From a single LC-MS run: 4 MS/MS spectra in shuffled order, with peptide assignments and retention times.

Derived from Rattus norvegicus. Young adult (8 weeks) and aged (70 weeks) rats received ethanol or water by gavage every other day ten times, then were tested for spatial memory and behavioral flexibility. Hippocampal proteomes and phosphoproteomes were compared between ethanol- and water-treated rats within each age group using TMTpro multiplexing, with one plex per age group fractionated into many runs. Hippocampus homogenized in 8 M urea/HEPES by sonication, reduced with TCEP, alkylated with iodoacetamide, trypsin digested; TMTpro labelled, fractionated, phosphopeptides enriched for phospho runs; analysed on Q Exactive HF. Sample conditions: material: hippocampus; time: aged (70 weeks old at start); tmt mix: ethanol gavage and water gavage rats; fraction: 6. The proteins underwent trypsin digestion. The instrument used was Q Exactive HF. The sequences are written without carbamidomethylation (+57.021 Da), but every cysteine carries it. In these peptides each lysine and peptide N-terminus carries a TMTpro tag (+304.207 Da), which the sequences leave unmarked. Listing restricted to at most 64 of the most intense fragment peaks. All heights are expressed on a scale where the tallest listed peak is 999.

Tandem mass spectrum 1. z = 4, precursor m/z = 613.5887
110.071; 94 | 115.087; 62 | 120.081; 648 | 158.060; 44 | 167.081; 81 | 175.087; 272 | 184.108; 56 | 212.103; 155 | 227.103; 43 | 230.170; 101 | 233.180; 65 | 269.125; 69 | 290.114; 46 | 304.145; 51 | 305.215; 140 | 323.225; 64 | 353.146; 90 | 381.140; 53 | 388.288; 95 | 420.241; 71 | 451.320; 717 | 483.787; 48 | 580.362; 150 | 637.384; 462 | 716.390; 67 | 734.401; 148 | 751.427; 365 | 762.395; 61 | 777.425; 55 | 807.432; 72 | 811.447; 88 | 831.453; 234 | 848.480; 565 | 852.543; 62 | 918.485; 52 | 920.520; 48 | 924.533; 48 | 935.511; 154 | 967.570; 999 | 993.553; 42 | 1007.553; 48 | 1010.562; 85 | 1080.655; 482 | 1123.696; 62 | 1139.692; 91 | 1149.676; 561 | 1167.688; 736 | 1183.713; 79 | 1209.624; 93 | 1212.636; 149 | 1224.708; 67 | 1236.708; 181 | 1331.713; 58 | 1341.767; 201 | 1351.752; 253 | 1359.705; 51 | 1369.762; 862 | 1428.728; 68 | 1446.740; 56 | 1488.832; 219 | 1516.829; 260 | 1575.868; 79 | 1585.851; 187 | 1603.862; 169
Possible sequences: {"DKDISW[Oxidation]FSPNGEK": "90%"}
Peak annotations: 120.081 imm F | 184.108 internal PN-CO | 212.103 internal PN | 269.125 internal PNG | 290.114 internal SW[Oxidation] | 305.215 intact tag | 420.241 b1 | 451.320 y1 | 580.362 y2 | 637.384 y3 | 734.401 y4-NH3 | 751.427 y4 | 831.453 y5-NH3 | 848.480 y5 | 852.543 b2 | 918.485 y6-NH3 | 935.511 y6 | 967.570 b3 | 1007.553 y12-H2O++ | 1080.655 b4 | 1139.692 a5 | 1149.676 b5-H2O | 1167.688 b5 | 1341.767 a6 | 1351.752 b6-H2O | 1369.762 b6 | 1488.832 a7 | 1516.829 b7 | 1575.868 a8 | 1585.851 b8-H2O | 1603.862 b8
Recorded at 60.6 min

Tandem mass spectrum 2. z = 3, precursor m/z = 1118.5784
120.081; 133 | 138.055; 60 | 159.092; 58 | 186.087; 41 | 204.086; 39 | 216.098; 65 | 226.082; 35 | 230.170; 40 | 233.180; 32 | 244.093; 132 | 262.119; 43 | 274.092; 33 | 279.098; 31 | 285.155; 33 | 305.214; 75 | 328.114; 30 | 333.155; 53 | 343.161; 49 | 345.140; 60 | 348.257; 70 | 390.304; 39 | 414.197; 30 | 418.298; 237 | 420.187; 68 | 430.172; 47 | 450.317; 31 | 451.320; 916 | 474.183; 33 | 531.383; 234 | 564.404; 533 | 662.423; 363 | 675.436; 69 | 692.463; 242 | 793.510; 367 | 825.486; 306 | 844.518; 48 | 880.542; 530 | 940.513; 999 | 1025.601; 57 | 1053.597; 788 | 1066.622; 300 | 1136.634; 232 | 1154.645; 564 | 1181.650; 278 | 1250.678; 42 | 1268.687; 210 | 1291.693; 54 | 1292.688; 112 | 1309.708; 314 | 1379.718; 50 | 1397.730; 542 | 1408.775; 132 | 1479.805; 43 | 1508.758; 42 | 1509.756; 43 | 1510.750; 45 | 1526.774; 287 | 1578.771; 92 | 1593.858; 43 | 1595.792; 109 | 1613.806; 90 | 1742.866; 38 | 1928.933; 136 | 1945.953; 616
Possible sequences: {"ILMYDITNEESFNAVQDWSTQIK": "99%"}
Peak annotations: 120.081 imm F | 159.092 imm W | 186.087 internal NA | 216.098 internal TN | 226.082 internal NE-H2O | 244.093 internal NE | 262.119 internal FN | 279.098 internal YD | 285.155 internal NAV | 305.214 intact tag | 333.155 internal FNA | 343.161 internal VQD | 345.140 internal TNE | 390.304 a1 | 414.197 internal AVQD | 418.298 b1 | 420.187 internal SFNA | 430.172 internal QDW | 451.320 y1 | 474.183 internal TNEE | 531.383 b2 | 564.404 y2 | 662.423 b3 | 675.436 y3-NH3 | 692.463 y3 | 793.510 y4 | 825.486 b4 | 880.542 y5 | 940.513 b5 | 1025.601 a6 | 1053.597 b6 | 1066.622 y6 | 1136.634 b7-H2O | 1154.645 b7 | 1181.650 y7 | 1250.678 b8-H2O | 1268.687 b8 | 1291.693 y8-H2O | 1292.688 y8-NH3 | 1309.708 y8 | 1379.718 b9-H2O | 1397.730 b9 | 1408.775 y9 | 1479.805 y10 | 1508.758 b10-H2O | 1509.756 b10-NH3 | 1510.750 b10-NH3 M+1 | 1526.774 b10 | 1593.858 y11 | 1595.792 b11-H2O | 1613.806 b11 | 1742.866 b12-H2O | 1928.933 b14-NH3 | 1945.953 b14
Recorded at 110.5 min

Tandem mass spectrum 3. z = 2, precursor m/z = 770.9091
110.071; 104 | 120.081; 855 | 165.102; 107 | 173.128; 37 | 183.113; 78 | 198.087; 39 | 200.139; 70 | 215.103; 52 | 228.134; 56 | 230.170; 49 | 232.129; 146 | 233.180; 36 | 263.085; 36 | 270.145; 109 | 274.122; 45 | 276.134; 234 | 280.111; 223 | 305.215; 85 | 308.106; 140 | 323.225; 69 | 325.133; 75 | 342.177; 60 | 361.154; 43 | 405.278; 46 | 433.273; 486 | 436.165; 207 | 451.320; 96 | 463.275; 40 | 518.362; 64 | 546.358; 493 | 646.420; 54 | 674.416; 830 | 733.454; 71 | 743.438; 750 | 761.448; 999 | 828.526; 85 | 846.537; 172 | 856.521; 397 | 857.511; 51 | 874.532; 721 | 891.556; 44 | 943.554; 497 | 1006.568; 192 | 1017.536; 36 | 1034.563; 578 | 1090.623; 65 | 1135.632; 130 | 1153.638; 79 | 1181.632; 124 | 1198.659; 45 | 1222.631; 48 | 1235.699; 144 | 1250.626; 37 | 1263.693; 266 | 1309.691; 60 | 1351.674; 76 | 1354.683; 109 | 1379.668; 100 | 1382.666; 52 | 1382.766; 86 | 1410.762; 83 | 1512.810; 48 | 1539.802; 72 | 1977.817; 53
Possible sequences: {"QIQSLCFQVN": "99%"}
Peak annotations: 120.081 imm F | 200.139 internal QV-CO | 215.103 y2-NH3 | 228.134 internal QV | 232.129 y2 | 274.122 internal LC | 276.134 internal FQ | 280.111 internal CF-CO | 305.215 intact tag | 308.106 internal CF | 342.177 y3-H2O | 361.154 internal SLC | 405.278 a1 | 433.273 b1 | 436.165 internal CFQ | 518.362 a2 | 546.358 b2 | 646.420 a3 | 674.416 b3 | 733.454 a4 | 743.438 b4-H2O | 761.448 b4 | 846.537 a5 | 856.521 b5-H2O | 857.511 b5-NH3 | 874.532 b5 | 1006.568 a6 | 1017.536 b6-NH3 | 1034.563 b6 | 1153.638 a7 | 1181.632 b7 | 1309.691 b8
Recorded at 81.7 min

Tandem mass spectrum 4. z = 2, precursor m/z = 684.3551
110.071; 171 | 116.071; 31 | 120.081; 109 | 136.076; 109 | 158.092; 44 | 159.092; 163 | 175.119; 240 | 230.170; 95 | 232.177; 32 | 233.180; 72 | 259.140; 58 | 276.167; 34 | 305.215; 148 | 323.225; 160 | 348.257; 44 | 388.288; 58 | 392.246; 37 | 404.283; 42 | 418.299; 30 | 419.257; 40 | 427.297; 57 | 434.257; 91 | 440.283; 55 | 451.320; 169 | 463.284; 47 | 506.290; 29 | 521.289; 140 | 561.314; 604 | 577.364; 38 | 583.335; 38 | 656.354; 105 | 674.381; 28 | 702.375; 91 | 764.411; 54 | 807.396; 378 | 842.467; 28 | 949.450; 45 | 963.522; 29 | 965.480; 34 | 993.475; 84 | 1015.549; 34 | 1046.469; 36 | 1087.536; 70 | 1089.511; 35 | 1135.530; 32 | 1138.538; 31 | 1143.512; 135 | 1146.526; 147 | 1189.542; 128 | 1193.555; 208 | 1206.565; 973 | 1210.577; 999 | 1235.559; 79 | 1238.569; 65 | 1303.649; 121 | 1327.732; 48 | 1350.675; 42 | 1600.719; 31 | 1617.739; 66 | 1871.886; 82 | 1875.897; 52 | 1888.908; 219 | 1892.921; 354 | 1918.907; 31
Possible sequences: {"NSWDWVTR": "99%"}
Peak annotations: 158.092 y1-NH3 | 159.092 imm W | 175.119 y1 | 259.140 y2-NH3 | 276.167 y2 | 305.215 intact tag | 419.257 b1 | 506.290 b2 | 561.314 y4 | 807.396 b4 | 949.450 y7 | 965.480 a5 | 993.475 b5
Recorded at 64.1 min